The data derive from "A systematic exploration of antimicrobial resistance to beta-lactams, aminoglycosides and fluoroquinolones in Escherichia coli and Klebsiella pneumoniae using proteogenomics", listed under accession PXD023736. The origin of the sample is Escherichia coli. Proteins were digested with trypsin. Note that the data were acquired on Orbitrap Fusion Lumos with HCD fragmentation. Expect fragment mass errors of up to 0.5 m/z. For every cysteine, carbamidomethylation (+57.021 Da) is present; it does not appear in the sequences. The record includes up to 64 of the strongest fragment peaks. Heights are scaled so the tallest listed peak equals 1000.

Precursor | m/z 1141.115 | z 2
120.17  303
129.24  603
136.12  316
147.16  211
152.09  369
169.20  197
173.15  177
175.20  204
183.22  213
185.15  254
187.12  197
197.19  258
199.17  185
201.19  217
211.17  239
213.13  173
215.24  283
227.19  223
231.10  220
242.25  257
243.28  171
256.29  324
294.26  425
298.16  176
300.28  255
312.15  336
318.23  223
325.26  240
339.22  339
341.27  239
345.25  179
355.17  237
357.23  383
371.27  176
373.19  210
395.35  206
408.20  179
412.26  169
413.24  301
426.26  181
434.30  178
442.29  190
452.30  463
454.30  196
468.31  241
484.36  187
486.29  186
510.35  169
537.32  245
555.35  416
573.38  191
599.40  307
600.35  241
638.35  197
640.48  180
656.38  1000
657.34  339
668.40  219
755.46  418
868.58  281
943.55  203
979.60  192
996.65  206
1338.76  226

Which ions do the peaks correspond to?
* 147.16 = y1+ +K
* 294.26 = y2+ +F
* 395.35 = y3+ +T
* 452.30 = y4+ +G
* 599.40 = y5+ +F
* 656.38 = y6+ +G
* 755.46 = y7+ +V
* 868.58 = y8+ +L
* 996.65 = y9+ +Q
* 1338.76 = y13+
* 256.29 = b3+ +AAI
* 357.23 = b4+ +T
* 486.29 = b5+ +E
* 573.38 = b6+ +S
* 943.55 = b9+ +LKE
* 129.24 = y1-H2O+
* 434.30 = y4-H2O+
* 638.35 = y6-H2O+
* 979.60 = y9-NH3+
* 339.22 = b4-H2O+
* 468.31 = b5-H2O+
* 555.35 = b6-H2O+
* 668.40 = b7-H2O+
* 120.17 = imm(F)
* 657.34 = y6+ iso1

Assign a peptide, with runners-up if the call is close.
AAITESLKEGDAVQLVGFGTFK
Estimated probability: 0.99

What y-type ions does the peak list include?
y1, y2, y3, y4, y5, y6, y7, y8, y9 and y13.

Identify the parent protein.
DNA-binding protein HU-alpha (hupA, P0ACF2), residues 30 to 51.